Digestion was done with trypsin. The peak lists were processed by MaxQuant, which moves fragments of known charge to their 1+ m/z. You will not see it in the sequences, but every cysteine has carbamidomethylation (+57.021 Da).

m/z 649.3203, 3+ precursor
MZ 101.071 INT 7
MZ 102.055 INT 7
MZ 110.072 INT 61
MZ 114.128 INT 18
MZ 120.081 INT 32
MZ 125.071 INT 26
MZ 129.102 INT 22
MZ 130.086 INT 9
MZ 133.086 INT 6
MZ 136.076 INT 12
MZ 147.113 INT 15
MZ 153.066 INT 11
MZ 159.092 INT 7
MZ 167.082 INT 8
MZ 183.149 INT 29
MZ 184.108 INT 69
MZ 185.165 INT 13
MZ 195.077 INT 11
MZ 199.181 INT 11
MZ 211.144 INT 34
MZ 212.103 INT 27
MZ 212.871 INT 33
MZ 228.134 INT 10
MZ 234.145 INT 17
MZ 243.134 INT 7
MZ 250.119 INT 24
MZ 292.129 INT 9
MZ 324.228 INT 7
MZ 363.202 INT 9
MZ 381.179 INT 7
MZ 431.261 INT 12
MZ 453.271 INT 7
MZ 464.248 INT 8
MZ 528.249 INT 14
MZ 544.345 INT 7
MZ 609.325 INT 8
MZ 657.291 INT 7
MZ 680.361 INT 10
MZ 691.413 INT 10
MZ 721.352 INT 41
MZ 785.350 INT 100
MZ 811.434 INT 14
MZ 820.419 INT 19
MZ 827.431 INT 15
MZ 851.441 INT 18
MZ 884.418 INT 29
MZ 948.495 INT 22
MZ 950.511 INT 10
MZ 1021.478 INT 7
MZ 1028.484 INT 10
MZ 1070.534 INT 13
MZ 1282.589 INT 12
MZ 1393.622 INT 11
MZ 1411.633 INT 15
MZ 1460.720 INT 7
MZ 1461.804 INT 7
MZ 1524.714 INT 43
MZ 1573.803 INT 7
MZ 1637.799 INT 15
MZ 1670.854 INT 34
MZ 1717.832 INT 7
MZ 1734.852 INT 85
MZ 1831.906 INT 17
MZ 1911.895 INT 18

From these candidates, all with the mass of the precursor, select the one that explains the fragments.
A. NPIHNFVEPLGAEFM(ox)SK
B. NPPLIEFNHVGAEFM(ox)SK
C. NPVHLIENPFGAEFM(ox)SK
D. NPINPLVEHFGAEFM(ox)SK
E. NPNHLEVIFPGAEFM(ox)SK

Best fit: B
The matched b and y ions number 9 for A, 16 for B, 9 for C, 9 for D and 9 for E.

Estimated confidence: 0.99
Fragment ions: 102.06 = imm. E, 110.07 = imm. H, 120.08 = imm. F, 129.10 = y1-H2O+, 130.09 = y1-NH3+, 147.11 = y1+, 183.15 = internal PL-CO, 184.11 = a2+, 195.08 = b2-NH3+, 211.14 = internal PL, 212.10 = b2+, 228.13 = internal VGA, 234.15 = y2+, 243.13 = internal IE, 292.13 = b3-NH3+, 324.23 = internal PLI, 381.18 = y3+, 453.27 = internal PLIE, 464.25 = y4-CH4SO+, 528.25 = y4+, 657.29 = y5+, 721.35 = y7-CH4SO+, 785.35 = y7+, 811.43 = b7+, 820.42 = y8-CH4SO+, 884.42 = y8+, 1021.48 = y9+, 1282.59 = y11+, 1393.62 = y12-H2O+, 1411.63 = y12+, 1460.72 = y13-CH4SO+, 1524.71 = y13+, 1573.80 = y14-CH4SO+, 1637.80 = y14+, 1670.85 = y15-CH4SO+, 1717.83 = y15-NH3+, 1734.85 = y15+, 1831.91 = y16+